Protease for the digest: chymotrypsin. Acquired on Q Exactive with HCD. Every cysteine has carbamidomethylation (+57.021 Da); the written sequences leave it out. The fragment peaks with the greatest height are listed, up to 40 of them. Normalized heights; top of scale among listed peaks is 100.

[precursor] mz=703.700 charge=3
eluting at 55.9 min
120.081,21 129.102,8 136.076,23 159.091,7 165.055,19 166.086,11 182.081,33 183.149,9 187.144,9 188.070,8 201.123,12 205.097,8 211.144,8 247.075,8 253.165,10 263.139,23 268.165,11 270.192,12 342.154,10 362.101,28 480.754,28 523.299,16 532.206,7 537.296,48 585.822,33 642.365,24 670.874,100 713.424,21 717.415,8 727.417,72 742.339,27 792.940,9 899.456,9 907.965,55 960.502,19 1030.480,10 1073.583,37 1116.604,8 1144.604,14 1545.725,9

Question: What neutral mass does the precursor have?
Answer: A neutral mass of 2108.078 Da follows from (m/z − 1.00728) × 3.

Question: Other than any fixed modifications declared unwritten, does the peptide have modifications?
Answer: No modification to report.

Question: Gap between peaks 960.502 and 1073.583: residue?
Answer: gap=113.081; residue=leucine or isoleucine (L/I); residue mass=113.084

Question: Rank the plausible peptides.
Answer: IRPGGVHQDLPLGLMDDIY [confident, 99%]

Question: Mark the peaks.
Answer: 136.076 -> Y immonium, 182.081 -> y1, 183.149 -> int(LP-CO), 211.144 -> int(LP), 247.075 -> int(MD), 253.165 -> b2-NH3, 268.165 -> int(PLG), 270.192 -> b2, 362.101 -> int(MDD), 480.754 -> b9++, 537.296 -> b10++, 585.822 -> b11++, 642.365 -> b12++, 670.874 -> b13++, 717.415 -> b7, 727.417 -> b14++, 792.940 -> b15++, 899.456 -> b17-NH3++, 907.965 -> b17++, 960.502 -> b9, 1073.583 -> b10

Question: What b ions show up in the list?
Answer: b2, b7, b9, b10, b11, b12, b13, b14, b15 and b17.

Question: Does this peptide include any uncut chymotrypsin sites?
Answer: Yes: after L12 and L14 (2 in all).